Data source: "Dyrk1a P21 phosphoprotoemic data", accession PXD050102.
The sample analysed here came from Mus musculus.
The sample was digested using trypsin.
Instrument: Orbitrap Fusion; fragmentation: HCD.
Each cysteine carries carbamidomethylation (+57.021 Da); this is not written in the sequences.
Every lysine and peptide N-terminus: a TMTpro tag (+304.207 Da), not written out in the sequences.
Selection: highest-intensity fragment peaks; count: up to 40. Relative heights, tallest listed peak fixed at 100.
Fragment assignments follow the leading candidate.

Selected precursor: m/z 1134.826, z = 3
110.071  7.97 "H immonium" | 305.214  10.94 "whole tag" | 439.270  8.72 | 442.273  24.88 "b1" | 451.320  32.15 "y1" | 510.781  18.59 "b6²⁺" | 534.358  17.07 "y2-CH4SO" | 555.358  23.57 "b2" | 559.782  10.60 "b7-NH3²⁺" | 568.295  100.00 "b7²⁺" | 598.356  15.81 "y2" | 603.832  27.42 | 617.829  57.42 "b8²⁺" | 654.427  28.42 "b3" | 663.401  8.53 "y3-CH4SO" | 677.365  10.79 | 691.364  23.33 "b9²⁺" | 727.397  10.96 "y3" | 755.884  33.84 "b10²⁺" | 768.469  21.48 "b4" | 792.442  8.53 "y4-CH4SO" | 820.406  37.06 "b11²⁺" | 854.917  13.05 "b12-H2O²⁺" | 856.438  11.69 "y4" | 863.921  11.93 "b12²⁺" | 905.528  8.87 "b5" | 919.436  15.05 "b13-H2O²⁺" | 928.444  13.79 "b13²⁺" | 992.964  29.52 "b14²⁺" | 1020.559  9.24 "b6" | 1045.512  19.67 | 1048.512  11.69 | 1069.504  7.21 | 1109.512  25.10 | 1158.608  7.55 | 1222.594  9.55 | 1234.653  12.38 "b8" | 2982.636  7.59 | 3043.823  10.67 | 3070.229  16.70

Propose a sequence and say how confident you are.
1. HIVNHDDVFEESEELS[Phospho]S[Phospho]DEEM[Oxidation]K [95%]

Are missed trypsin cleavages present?
No.

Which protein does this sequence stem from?
Erbin (Erbin, Q80TH2), residues 584 to 605.

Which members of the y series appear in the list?
y1, y2, y3 and y4.